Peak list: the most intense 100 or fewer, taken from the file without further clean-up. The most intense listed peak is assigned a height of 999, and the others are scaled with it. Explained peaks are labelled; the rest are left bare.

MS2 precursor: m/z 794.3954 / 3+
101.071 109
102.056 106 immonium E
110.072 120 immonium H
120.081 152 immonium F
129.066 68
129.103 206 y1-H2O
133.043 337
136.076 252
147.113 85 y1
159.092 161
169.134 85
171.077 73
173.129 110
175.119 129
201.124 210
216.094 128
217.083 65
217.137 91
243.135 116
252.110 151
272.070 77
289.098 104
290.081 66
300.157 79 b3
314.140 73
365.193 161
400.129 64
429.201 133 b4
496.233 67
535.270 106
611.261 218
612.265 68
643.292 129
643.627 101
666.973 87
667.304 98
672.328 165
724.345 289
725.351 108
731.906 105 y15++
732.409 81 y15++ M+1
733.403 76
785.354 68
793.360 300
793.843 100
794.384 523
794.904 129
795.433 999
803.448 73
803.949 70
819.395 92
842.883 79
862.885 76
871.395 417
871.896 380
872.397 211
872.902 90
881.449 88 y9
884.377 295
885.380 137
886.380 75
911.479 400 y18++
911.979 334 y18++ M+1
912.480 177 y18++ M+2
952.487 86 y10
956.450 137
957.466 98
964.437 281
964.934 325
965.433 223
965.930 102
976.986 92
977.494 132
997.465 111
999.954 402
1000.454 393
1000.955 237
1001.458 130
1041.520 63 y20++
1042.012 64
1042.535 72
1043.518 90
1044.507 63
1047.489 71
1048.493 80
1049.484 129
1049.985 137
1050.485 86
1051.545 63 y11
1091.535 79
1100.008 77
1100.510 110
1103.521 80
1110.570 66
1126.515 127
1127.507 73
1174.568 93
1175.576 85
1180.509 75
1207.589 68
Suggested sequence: ADIEMPFDPSKVVASGPGLEHGK
How sure: 0.90
Could also be: none found
Modified residues: none
Theoretical neutral mass: 2380.1733 Da
Mass error: -3.7 ppm
Backbone bonds with an ion: 8 of 22
Protein: Filamin-B (Flnb, Q80X90)
Location: 1125-1147
Protein's organism: Mus musculus
Precursor neutral mass: 2380.164 Da
Residues the ladder does not order: A1-I3, P6-D8, P9-V12, S15-G22
Likely interfering peptide: NHIMDLC(cam)IEC(cam)QANQASATSEEC(cam)TVAWGVC(cam)NHAFHFHC(cam)ISR (6+, m/z 794.35): 175.119 [y1], 252.110 [b2], 365.193 [b3], 496.233 [b4], 535.270 [y4], 611.261 [b5], 672.328 [y5], 724.345 [b6], 819.395 [y6], 884.377 [b7], 956.450 [y7], 997.465 [b8], 1103.521 [y8]

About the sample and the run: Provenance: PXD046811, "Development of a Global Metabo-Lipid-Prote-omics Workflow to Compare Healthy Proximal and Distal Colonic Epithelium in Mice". Organism of origin: Mus musculus. For digestion, trypsin was used. The spectra come from Q Exactive HF-X, and fragmentation was by HCD.